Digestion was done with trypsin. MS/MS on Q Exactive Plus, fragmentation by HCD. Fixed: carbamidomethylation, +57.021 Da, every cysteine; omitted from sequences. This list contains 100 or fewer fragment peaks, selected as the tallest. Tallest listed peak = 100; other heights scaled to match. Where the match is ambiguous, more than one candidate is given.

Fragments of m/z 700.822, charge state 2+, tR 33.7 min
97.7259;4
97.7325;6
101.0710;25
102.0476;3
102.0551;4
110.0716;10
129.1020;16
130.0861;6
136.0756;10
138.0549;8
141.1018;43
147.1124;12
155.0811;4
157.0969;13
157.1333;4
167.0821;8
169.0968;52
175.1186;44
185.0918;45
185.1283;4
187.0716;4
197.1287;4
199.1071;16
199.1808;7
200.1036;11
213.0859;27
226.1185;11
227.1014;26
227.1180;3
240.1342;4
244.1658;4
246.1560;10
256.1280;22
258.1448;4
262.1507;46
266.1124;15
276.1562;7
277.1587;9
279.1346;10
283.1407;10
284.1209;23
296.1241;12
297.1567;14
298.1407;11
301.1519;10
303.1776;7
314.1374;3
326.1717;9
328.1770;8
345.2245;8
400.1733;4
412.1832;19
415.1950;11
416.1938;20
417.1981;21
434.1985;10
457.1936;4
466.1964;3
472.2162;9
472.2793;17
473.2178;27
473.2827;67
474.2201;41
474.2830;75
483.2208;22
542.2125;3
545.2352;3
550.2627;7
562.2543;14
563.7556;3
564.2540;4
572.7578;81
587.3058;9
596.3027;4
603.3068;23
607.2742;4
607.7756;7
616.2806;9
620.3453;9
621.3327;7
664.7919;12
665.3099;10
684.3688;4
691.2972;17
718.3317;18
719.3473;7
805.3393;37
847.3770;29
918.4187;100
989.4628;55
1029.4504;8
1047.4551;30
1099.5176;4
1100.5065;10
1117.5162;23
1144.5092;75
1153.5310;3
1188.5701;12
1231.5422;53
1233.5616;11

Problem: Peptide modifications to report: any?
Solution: None.

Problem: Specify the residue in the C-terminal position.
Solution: R, that is, arginine.

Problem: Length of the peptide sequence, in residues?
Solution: The peptide is 13 residues long.

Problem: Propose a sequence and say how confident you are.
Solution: DPAQALNEQGDSR - 99%

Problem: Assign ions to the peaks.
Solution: imm(Q) = 101.0710, imm(E) = 102.0551, y1 = 175.1186, a2 = 185.0918, b2 = 213.0859, a3 = 256.1280, y2 = 262.1507, b3-H2O = 266.1124, b3 = 284.1209, internal-PAQ = 297.1567, b4 = 412.1832, y4-H2O = 416.1938, y4 = 434.1985, b5-NH3 = 466.1964, b5 = 483.2208, y5-NH3 = 545.2352, y10-H2O++ = 550.2627, y5 = 562.2543, b6 = 596.3027, y6 = 691.2972, y7 = 805.3393, y8 = 918.4187, y9 = 989.4628, y10-H2O = 1099.5176, y10-NH3 = 1100.5065, y10 = 1117.5162, y11 = 1188.5701

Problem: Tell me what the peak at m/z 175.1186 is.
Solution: m/z 175.1186 is labelled y1, which refers to the last residue (R), charge 1+.

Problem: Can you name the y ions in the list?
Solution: y1, y2, y4, y5, y6, y7, y8, y9, y10 and y11.

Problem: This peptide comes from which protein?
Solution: WD repeat and FYVE domain-containing protein 3 (Wdfy3, Q6VNB8), residues 522 to 534.